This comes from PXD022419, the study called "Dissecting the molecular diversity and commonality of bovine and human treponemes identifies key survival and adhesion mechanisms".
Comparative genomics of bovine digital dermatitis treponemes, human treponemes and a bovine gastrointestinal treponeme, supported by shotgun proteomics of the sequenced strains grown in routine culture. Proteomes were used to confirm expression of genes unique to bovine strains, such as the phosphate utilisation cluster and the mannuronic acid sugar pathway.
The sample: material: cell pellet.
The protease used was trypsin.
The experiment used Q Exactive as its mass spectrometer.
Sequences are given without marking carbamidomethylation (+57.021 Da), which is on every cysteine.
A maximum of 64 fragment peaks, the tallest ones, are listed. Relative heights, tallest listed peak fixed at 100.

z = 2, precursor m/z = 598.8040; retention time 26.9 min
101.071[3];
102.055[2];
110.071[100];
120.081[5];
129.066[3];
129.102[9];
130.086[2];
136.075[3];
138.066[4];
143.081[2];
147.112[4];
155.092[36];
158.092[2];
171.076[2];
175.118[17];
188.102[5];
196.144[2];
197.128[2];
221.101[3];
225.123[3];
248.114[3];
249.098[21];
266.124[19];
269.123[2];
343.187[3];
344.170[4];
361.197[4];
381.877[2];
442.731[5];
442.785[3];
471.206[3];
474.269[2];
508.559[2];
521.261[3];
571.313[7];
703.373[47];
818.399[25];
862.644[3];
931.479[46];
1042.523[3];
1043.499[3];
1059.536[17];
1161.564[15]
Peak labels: 110.07 immonium H | 703.37 y7 | 931.48 y9 | 818.40 y8 | 249.10 b2-NH3 | 266.12 b2 | 1059.54 y10 | 175.12 y1 | 361.20 b3-H2O | 101.07 immonium Q | 1042.52 y10-NH3 | 129.07 int. GA | 248.11 b2-H2O | 343.19 y7-H2O(2+) | 474.27 y4 | 102.06 immonium E | 158.09 y1-NH3
Best candidate: HQLDGATGIER (99%)
Modifications: none
Chemical formula: C49H81N17O18
Monoisotopic mass: 1195.5945 Da
Precursor error: -0.9 ppm
Share of listed intensity explained: 70%
Bonds covered: 6 of 10
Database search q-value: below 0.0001
Order not shown by the fragments: G5-T7, G8-E10